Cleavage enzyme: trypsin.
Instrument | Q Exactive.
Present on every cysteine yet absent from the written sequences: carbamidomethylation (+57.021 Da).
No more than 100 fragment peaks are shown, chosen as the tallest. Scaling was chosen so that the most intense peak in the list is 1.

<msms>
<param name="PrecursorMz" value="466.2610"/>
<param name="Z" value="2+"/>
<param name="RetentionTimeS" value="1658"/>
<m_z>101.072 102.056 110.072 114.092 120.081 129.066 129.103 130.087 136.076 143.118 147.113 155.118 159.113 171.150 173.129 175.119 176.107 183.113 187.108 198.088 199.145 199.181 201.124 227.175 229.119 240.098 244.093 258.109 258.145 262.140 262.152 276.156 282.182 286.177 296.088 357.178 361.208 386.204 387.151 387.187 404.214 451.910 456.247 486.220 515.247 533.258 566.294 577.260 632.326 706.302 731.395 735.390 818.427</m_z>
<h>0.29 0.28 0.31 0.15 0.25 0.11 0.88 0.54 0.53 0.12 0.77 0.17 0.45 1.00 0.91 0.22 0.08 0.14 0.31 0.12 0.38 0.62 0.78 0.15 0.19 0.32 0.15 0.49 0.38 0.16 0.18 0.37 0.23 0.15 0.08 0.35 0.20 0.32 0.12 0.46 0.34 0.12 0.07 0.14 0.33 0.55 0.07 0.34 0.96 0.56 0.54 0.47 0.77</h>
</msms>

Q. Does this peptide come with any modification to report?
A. Modifications to report: none.

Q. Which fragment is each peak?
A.
y1 147.11
y2 276.16
y3 404.21
y4 533.26
y5 632.33
y6 731.40
y7 818.43
b2 201.12
y1-H2O 129.10
y1-NH3 130.09
y2-H2O 258.15
y3-H2O 386.20
y3-NH3 387.19
y4-H2O 515.25
b2-H2O 183.11
b3-H2O 282.18
a2 173.13
int. SV-CO 159.11
int. VV-CO 171.15
int. SV 187.11
int. VV 199.15
int. VE 229.12
int. EQ-H2O 240.10
int. EQ 258.11
int. SVV 286.18
int. VEQ 357.18
int. EQE 387.15
int. VVEQ 456.25
int. VEQE 486.22
imm. Q 101.07
imm. E 102.06

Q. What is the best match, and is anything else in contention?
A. LSVVEQEK (99%)

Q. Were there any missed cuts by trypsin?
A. It has none.

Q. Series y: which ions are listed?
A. y1, y2, y3, y4, y5, y6 and y7.

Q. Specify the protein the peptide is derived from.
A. phosphopyruvate hydratase (ENO1, A0A3Q2IEM4), residues 205 to 212.

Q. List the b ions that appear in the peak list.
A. b2.